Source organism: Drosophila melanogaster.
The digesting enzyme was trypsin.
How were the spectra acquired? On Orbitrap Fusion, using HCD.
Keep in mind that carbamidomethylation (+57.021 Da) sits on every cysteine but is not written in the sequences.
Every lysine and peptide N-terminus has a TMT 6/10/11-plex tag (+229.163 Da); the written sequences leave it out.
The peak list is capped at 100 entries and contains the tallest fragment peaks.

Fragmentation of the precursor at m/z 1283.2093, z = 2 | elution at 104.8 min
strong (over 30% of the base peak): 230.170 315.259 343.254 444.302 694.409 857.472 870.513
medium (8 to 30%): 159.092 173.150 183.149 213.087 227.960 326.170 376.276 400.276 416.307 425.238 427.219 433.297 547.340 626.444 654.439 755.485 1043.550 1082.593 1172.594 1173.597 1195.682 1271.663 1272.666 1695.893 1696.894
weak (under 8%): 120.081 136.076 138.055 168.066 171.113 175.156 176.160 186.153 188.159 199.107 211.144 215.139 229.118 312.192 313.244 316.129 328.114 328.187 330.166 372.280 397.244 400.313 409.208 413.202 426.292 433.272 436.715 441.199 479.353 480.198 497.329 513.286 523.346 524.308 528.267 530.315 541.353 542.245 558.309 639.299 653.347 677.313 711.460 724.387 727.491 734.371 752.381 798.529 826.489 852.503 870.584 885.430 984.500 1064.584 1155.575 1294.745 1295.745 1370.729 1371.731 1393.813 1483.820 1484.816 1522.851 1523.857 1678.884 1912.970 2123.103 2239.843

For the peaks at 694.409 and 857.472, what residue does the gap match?
Taking the difference yields 163.063, in agreement with tyrosine (Y), residue mass 163.063.

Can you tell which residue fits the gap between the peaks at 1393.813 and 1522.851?
A gap of 129.038 fits glutamate (E), residue mass 129.043.

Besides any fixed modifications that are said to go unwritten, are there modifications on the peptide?
No, there is none to report.

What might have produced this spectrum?
LTPITDPDLVVEWYFNGK (prob. 99%)

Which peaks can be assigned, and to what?
y1 at 376.276; y2 at 433.297; y3 at 547.340; y4 at 694.409; y5 at 857.472; y6 at 1043.550; y7 at 1172.594; y8 at 1271.663; y9 at 1370.729; y10 at 1483.820; y12 at 1695.893; b1 at 343.254; b2 at 444.302; b3 at 541.353; b4 at 654.439; b5 at 755.485; b6 at 870.513; b8 at 1082.593; b9 at 1195.682; b10 at 1294.745; b11 at 1393.813; b12 at 1522.851; y3-17 at 530.315; y7-17 at 1155.575; b2-18 at 426.292; b3-18 at 523.346; b6-18 at 852.503; b8-18 at 1064.584; a1 at 315.259; a2 at 416.307; a4 at 626.444; a5 at 727.491; internal TP-28 at 171.113; internal PI-28 at 183.149; internal TP at 199.107; internal PI at 211.144; internal DP at 213.087; internal IT at 215.139; internal DL at 229.118; internal TPI at 312.192; internal EW at 316.129; internal PDL at 326.170; internal DPD at 328.114; internal DLV at 328.187; internal ITD at 330.166; internal PDLV at 425.238; internal PITD at 427.219; internal DPDL at 441.199; internal PDLVV at 524.308; internal PITDPD at 639.299; internal PDLVVE at 653.347; F immonium at 120.081; Y immonium at 136.076; W immonium at 159.092; tag ion at 230.170; y7 13C at 1173.597; y8 13C at 1272.666; b10 13C at 1295.745; y9 13C at 1371.731; y10 13C at 1484.816; b12 13C at 1523.857; y12 13C at 1696.894

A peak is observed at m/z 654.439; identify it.
m/z: 654.439 | Ion: b4 | Description: the first 4 residues (LTPI), charge 1+

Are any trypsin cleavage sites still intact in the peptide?
The peptide contains none.